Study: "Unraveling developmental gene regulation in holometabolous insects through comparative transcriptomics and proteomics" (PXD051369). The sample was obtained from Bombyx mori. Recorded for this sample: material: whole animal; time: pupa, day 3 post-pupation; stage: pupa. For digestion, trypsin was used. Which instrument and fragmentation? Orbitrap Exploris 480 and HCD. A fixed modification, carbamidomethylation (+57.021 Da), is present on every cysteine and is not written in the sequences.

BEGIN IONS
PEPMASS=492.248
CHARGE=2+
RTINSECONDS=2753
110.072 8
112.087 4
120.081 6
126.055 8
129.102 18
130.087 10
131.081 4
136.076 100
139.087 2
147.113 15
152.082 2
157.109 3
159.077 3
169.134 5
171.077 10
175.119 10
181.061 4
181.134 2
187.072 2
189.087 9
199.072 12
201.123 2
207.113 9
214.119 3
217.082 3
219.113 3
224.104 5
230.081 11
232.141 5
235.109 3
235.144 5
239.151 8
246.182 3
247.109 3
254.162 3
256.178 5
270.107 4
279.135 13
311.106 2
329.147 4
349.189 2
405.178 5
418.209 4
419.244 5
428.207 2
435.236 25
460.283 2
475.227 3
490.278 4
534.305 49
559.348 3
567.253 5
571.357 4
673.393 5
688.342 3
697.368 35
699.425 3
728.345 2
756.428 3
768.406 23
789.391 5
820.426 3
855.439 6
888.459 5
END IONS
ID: YM(+15.99)NVDVVK
Reliability: near certain, 99%
PTMs: oxidation on M2 | Monoisotopic mass: 982.4794 Da | Matched intensity: 32% | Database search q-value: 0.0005 | Observed mass: 982.481 Da | Order not fixed by the main ion series: D5-V6
Fragment annotation: 147.11 = y1 | 246.18 = y2 | 460.28 = y4 | 559.35 = y5 | 673.39 = y6 | 820.43 = y7 | 311.11 = b2 | 129.10 = y1-H2O | 130.09 = y1-NH3 | 756.43 = y7-CH4SO | 247.11 = b2-CH4SO | 329.15 = int(NVD) | 136.08 = Y immonium